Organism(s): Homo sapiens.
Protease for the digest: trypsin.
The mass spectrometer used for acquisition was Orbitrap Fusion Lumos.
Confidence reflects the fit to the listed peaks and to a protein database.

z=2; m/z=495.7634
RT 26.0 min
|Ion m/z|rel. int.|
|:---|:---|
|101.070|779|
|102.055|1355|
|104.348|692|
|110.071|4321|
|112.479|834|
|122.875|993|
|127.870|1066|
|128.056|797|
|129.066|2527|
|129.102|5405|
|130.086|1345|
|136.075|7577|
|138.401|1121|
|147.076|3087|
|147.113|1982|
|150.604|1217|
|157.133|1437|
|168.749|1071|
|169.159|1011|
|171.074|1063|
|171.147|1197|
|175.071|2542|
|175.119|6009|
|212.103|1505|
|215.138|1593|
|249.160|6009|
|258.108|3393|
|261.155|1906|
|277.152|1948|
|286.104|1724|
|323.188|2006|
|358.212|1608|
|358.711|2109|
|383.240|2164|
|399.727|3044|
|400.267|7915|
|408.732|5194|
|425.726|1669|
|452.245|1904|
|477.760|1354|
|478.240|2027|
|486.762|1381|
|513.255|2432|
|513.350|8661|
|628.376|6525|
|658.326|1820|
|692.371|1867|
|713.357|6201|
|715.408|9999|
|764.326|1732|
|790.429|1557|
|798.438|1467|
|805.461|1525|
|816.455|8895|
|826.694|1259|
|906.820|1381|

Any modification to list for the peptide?
Negative.

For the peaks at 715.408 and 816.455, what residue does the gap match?
The distance between the peaks is 101.047, which fits the residue mass of threonine (T), 101.048.

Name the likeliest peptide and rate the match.
SSTSDLPKR
Conf.: very high

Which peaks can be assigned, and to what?
* 175.119 = y1
* 400.267 = y3
* 513.350 = y4
* 628.376 = y5
* 715.408 = y6
* 358.212 = y6 2+
* 816.455 = y7
* 408.732 = y7 2+
* 452.245 = y8 2+
* 175.071 = b2
* 383.240 = y3-NH3
* 798.438 = y7-H2O
* 399.727 = y7-H2O 2+
* 258.108 = b3-H2O
* 147.076 = a2
* 486.762 = precursor-H2O 2+

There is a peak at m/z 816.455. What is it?
The peak at m/z 816.455 is the ion y7, which here means the last 7 residues (TSDLPKR), charge 1+.